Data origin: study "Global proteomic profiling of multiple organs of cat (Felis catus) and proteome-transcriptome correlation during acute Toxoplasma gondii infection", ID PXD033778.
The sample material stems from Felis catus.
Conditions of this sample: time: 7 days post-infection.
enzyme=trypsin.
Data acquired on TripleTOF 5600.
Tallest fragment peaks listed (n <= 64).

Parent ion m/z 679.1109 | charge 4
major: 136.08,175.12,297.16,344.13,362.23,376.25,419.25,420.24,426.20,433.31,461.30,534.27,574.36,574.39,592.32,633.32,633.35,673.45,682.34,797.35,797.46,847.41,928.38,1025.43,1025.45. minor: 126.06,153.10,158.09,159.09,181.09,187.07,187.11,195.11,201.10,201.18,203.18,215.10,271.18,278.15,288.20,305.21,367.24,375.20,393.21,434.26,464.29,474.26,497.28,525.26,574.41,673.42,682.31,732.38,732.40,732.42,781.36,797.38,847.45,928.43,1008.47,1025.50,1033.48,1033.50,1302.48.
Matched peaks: 175.12 is y1 | 682.34 is y5 | 797.35 is y6 | 928.38 is y7 | 1025.45 is y8 | 362.23 is b1 | 461.30 is b2 | 574.39 is b3 | 673.45 is b4 | 158.09 is y1-NH3 | 928.43 is y16-NH3^2+ | 433.31 is a2 | 297.16 is PAQ internal | 344.13 is PMD internal | 393.21 is PPPT internal | 426.20 is PAQE internal | 525.26 is PAQEV internal | 136.08 is Imm-Y | 159.09 is Imm-W
Top hit: (+304.21)-GVIVPAQEVPPPTVPMDYSWAR
Confidence in the match: high
Competing matches: none found
Modified residues: an iTRAQ 8-plex tag on the N-terminus; Molecular formula: C118[13C]7H193N30[15N]O34S; Monoisotopic mass: 2712.4252 Da; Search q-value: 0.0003; Order taken from the database: P5-V14, Y18-A21